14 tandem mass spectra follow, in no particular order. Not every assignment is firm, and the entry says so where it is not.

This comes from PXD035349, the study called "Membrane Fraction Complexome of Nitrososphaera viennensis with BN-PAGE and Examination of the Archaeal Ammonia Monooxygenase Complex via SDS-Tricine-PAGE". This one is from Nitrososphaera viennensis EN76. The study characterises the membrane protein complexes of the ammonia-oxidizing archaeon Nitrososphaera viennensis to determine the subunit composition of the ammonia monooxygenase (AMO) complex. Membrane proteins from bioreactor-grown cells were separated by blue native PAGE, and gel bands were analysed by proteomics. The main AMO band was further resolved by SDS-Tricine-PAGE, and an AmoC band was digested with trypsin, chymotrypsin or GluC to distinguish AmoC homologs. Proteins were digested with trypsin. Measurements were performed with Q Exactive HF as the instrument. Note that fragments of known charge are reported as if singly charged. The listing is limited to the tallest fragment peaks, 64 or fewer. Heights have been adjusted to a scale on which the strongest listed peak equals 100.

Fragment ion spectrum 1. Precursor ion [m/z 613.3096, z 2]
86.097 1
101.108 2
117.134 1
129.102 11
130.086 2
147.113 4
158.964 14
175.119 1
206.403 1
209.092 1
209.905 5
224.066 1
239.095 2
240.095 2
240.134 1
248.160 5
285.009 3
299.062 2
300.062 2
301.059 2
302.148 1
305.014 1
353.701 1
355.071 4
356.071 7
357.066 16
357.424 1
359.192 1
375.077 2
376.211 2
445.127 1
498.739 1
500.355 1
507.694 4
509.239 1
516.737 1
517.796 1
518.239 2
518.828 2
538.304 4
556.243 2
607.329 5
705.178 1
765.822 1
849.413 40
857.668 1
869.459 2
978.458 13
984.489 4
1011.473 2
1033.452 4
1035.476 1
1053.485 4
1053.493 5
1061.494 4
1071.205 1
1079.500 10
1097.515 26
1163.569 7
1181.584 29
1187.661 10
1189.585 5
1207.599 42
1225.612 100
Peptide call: no confident match

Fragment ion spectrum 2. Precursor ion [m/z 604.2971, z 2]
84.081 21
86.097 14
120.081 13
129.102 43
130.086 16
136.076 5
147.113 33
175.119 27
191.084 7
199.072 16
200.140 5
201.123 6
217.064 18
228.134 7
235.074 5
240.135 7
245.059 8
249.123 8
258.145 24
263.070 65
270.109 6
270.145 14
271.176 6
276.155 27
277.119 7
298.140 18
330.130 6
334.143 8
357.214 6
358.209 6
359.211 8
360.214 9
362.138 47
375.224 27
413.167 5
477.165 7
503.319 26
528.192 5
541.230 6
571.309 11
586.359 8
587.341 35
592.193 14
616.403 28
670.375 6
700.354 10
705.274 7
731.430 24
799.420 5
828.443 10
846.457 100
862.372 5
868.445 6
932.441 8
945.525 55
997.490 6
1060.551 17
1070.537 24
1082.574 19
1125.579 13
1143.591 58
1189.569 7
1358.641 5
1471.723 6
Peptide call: M(ox)DVDDIKVEK
Est. probability: 99%
Annotation: 147.113 is y1 | 276.155 is y2 | 375.224 is y3 | 503.319 is y4 | 616.403 is y5 | 731.430 is y6 | 846.457 is y7 | 945.525 is y8 | 1060.551 is y9 | 263.070 is b2 | 362.138 is b3 | 477.165 is b4 | 592.193 is b5 | 705.274 is b6 | 932.441 is b8 | 129.102 is y1-H2O | 130.086 is y1-NH3 | 258.145 is y2-H2O | 357.214 is y3-H2O | 828.443 is y7-H2O | 199.072 is b2-CH4SO | 245.059 is b2-H2O | 298.140 is b3-CH4SO | 413.167 is b4-CH4SO | 528.192 is b5-CH4SO | 868.445 is b8-CH4SO | 997.490 is b9-CH4SO | 235.074 is a2 | 334.143 is a3 | 330.130 is int(DVD) | 84.081 is K-NH3 immonium | 86.097 is L/I immonium

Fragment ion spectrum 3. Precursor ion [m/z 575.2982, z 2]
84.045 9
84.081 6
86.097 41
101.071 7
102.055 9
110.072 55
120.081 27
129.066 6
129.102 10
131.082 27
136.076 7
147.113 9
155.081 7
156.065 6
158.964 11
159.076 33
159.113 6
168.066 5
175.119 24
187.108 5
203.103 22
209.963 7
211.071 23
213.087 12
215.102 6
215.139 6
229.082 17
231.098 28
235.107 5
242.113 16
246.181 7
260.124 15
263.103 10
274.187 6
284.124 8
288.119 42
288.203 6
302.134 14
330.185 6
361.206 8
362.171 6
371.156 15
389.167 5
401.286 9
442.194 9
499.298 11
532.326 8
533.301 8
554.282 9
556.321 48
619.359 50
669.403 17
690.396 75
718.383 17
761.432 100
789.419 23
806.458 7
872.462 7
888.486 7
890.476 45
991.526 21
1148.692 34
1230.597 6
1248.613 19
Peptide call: SATEAASMILR
Est. probability: 99%
Annotation: 175.119 is y1 | 288.203 is y2 | 401.286 is y3 | 532.326 is y4 | 619.359 is y5 | 690.396 is y6 | 761.432 is y7 | 890.476 is y8 | 991.526 is y9 | 159.076 is b2 | 260.124 is b3 | 389.167 is b4 | 872.462 is y8-H2O | 242.113 is b3-H2O | 371.156 is b4-H2O | 442.194 is b5-H2O | 131.082 is a2 | 203.103 is int(TE-CO) | 213.087 is int(TE-H2O) | 231.098 is int(TE) | 284.124 is int(ATE-H2O) | 302.134 is int(ATE) | 84.045 is E-H2O immonium | 86.097 is L/I immonium | 102.055 is E immonium

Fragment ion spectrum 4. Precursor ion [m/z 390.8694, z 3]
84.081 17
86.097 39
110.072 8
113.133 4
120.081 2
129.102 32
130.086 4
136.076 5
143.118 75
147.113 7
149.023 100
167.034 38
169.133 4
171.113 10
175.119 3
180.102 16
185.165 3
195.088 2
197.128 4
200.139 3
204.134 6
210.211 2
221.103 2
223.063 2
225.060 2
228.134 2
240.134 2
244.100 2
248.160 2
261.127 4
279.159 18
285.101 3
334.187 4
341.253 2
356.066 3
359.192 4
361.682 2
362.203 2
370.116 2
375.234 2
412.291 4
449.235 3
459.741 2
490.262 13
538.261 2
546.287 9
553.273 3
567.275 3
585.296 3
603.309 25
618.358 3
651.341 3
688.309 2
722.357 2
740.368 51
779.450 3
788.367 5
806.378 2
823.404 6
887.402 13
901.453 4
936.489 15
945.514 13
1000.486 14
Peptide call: GILM(ox)HGPSGTGK
Est. probability: 99%
Annotation: 147.113 is y1 | 204.134 is y2 | 362.203 is y4 | 449.235 is y5 | 546.287 is y6 | 603.309 is y7 | 740.368 is y8 | 887.402 is y9 | 1000.486 is y10 | 171.113 is b2 | 361.682 is b7 2+ | 129.102 is y1-H2O | 130.086 is y1-NH3 | 585.296 is y7-H2O | 823.404 is y9-CH4SO | 936.489 is y10-CH4SO | 143.118 is a2 | 195.088 is int(HG) | 261.127 is int(LM(ox)) | 285.101 is int(M(ox)H) | 84.081 is K-NH3 immonium | 86.097 is L/I immonium | 110.072 is H immonium

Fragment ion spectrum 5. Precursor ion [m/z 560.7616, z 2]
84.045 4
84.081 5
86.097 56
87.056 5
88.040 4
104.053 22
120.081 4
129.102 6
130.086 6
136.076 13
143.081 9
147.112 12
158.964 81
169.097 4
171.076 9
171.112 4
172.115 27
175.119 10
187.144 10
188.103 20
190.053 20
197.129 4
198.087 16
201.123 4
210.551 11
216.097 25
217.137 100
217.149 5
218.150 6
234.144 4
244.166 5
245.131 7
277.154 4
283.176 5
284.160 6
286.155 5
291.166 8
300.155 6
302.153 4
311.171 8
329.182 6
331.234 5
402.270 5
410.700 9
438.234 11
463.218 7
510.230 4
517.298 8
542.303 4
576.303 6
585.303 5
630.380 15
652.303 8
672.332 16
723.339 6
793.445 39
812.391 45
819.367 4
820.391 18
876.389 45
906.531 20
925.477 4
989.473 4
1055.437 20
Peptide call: MIGM(ox)SFFGSK
Est. probability: 99%
Annotation: 147.112 is y1 | 234.144 is y2 | 291.166 is y3 | 438.234 is y4 | 585.303 is y5 | 672.332 is y6 | 819.367 is y7 | 876.389 is y8 | 989.473 is y9 | 245.131 is b2 | 302.153 is b3 | 129.102 is y1-H2O | 130.086 is y1-NH3 | 812.391 is y8-CH4SO | 925.477 is y9-CH4SO | 217.137 is a2 | 84.081 is K-NH3 immonium | 86.097 is L/I immonium | 104.053 is M immonium | 120.081 is F immonium

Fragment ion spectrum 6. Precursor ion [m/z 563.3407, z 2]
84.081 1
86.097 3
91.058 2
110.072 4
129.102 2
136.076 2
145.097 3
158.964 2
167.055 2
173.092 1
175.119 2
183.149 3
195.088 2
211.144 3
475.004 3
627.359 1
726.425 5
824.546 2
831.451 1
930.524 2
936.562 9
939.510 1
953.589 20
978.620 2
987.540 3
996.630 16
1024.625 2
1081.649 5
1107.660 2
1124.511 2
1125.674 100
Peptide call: TAPIVALRRE
Est. probability: 90%
Annotation: 953.589 is y8 | 1024.625 is y9 | 173.092 is b2 | 978.620 is b9 | 627.359 is y5-NH3 | 726.425 is y6-NH3 | 936.562 is y8-NH3 | 145.097 is a2 | 1125.674 is precursor | 86.097 is L/I immonium

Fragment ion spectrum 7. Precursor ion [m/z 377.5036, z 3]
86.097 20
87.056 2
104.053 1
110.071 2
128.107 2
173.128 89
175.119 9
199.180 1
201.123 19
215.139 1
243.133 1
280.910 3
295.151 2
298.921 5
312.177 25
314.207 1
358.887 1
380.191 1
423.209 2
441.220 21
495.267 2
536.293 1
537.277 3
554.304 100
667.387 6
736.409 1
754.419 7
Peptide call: IMEDM(ox)PGHGK
Est. probability: 40%
Lower-ranked matches: IM(ox)EDMPGHGK (prob. 20%)
Annotation for the leading candidate: 495.267 is y5 | 86.097 is L/I immonium | 104.053 is M immonium | 110.071 is H immonium

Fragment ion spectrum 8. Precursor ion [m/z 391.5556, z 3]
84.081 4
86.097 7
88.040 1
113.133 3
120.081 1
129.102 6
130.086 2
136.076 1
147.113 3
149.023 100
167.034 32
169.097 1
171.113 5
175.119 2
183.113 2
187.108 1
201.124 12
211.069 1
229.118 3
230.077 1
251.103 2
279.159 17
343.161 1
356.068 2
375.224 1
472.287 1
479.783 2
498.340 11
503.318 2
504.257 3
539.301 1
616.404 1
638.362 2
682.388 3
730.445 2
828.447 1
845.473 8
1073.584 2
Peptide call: VDLDNIKVEK
Est. probability: 65%
Lower-ranked matches: VDIDNIKVEK (prob. 20%)
Annotation for the leading candidate: 147.113 is y1 | 375.224 is y3 | 503.318 is y4 | 616.404 is y5 | 730.445 is y6 | 845.473 is y7 | 479.783 is y8 2+ | 1073.584 is y9 | 129.102 is y1-H2O | 130.086 is y1-NH3 | 828.447 is y7-NH3 | 187.108 is a2 | 84.081 is K-NH3 immonium | 86.097 is L/I immonium | 88.040 is D immonium

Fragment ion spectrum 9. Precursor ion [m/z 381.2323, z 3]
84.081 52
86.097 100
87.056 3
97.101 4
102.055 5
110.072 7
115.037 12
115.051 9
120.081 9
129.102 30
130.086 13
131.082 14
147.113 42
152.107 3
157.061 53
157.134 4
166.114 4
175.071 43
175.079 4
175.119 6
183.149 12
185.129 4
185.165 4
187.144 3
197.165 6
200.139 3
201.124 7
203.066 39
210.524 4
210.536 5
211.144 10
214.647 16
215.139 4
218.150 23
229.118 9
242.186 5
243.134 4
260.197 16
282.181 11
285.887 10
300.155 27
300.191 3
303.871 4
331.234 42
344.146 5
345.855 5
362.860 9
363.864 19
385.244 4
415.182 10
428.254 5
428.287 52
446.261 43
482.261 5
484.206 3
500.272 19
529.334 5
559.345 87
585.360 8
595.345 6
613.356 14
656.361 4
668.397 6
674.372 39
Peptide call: KLEELTPLAK
Est. probability: 99%
Annotation: 147.113 is y1 | 218.150 is y2 | 331.234 is y3 | 428.287 is y4 | 214.647 is y4 2+ | 529.334 is y5 | 242.186 is b2 | 500.272 is b4 | 613.356 is b5 | 129.102 is y1-H2O | 130.086 is y1-NH3 | 200.139 is y2-H2O | 201.124 is y2-NH3 | 482.261 is b4-H2O | 595.345 is b5-H2O | 585.360 is a5 | 282.181 is int(PLA) | 84.081 is K-NH3 immonium | 86.097 is L/I immonium | 102.055 is E immonium

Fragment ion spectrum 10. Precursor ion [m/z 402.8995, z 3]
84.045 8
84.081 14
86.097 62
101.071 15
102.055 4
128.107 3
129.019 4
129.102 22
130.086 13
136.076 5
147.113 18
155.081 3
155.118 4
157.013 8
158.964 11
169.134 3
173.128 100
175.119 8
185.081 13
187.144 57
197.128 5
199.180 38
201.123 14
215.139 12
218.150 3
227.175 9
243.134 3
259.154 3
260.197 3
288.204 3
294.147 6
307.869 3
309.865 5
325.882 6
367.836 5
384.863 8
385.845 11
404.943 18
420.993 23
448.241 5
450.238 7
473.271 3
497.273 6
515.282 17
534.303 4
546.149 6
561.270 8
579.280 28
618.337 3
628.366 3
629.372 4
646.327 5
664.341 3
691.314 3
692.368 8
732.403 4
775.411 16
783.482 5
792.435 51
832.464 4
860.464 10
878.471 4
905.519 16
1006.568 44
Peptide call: TVTIYRPTQK
Est. probability: 99%
Annotation: 147.113 is y1 | 473.271 is y4 | 629.372 is y5 | 792.435 is y6 | 905.519 is y7 | 1006.568 is y8 | 201.123 is b2 | 129.102 is y1-H2O | 130.086 is y1-NH3 | 775.411 is y6-NH3 | 173.128 is a2 | 187.144 is int(TI-CO) | 197.128 is int(TI-H2O) | 215.139 is int(TI) | 534.303 is int(TIYR) | 84.045 is Q-NH3 immonium | 84.081 is K-NH3 immonium | 86.097 is L/I immonium | 101.071 is Q immonium | 136.076 is Y immonium

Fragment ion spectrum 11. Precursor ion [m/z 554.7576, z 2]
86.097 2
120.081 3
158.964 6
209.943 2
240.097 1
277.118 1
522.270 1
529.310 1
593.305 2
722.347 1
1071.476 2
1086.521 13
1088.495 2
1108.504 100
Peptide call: (pyro)-QQFEALM(ox)SR
Est. probability: 90%
Annotation: 522.270 is y4 | 593.305 is y5 | 722.347 is y6 | 240.097 is b2 | 529.310 is y5-CH4SO | 1108.504 is precursor | 86.097 is L/I immonium | 120.081 is F immonium

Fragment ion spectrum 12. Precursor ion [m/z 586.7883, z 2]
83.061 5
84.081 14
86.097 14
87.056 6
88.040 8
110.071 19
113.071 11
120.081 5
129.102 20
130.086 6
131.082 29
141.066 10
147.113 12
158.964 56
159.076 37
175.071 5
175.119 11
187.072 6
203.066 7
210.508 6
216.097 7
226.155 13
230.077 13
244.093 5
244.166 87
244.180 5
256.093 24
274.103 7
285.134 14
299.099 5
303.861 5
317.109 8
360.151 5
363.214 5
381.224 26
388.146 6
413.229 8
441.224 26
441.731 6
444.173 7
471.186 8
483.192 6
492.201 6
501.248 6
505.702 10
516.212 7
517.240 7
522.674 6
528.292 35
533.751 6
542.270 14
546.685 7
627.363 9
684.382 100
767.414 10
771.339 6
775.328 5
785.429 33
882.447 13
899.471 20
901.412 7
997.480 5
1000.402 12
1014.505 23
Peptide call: ASDNTGVFHPK
Est. probability: 99%
Annotation: 147.113 is y1 | 244.166 is y2 | 381.224 is y3 | 528.292 is y4 | 627.363 is y5 | 684.382 is y6 | 785.429 is y7 | 899.471 is y8 | 1014.505 is y9 | 159.076 is b2 | 274.103 is b3 | 388.146 is b4 | 129.102 is y1-H2O | 130.086 is y1-NH3 | 226.155 is y2-H2O | 363.214 is y3-H2O | 767.414 is y7-H2O | 882.447 is y8-NH3 | 441.731 is y8-NH3 2+ | 997.480 is y9-NH3 | 542.270 is y10-H2O 2+ | 141.066 is b2-H2O | 256.093 is b3-H2O | 471.186 is b5-H2O | 775.328 is b8-NH3 | 131.082 is a2 | 360.151 is a4 | 175.071 is int(SD-CO) | 203.066 is int(SD) | 216.097 is int(NT) | 230.077 is int(DN) | 285.134 is int(FH) | 299.099 is int(SDN-H2O) | 317.109 is int(SDN) | 441.224 is int(GVFH) | 84.081 is K-NH3 immonium | 87.056 is N immonium | 88.040 is D immonium | 110.071 is H immonium | 120.081 is F immonium

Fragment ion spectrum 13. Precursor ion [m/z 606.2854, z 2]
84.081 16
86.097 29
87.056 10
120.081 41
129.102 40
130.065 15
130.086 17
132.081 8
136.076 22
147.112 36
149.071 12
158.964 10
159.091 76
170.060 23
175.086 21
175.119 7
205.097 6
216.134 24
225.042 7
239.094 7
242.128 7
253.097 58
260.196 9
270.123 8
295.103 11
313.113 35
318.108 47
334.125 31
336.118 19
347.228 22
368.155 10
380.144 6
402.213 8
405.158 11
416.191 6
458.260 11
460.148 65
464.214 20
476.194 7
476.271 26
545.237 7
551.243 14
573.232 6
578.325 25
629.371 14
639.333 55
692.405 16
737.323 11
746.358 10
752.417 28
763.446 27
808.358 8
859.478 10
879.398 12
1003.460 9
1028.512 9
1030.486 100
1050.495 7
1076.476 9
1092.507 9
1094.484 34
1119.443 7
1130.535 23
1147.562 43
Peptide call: (pyro)-QSNM(ox)LYESIK
Est. probability: 99%
Annotation: 147.112 is y1 | 260.196 is y2 | 347.228 is y3 | 476.271 is y4 | 639.333 is y5 | 752.417 is y6 | 313.113 is b3 | 460.148 is b4 | 573.232 is b5 | 129.102 is y1-H2O | 130.086 is y1-NH3 | 458.260 is y4-H2O | 295.103 is b3-H2O | 545.237 is a5 | 380.144 is int(YES) | 84.081 is K-NH3 immonium | 86.097 is L/I immonium | 87.056 is N immonium | 136.076 is Y immonium

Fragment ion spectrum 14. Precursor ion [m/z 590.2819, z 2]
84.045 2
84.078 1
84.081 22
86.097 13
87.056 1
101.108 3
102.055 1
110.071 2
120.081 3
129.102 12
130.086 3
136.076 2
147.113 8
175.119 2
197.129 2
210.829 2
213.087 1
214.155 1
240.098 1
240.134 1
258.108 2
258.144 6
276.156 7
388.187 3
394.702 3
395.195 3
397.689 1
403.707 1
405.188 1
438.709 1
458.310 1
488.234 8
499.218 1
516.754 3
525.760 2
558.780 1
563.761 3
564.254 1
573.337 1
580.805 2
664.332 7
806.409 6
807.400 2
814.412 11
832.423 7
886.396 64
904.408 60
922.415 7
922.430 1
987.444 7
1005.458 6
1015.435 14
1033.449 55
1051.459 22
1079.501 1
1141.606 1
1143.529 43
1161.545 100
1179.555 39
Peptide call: no confident match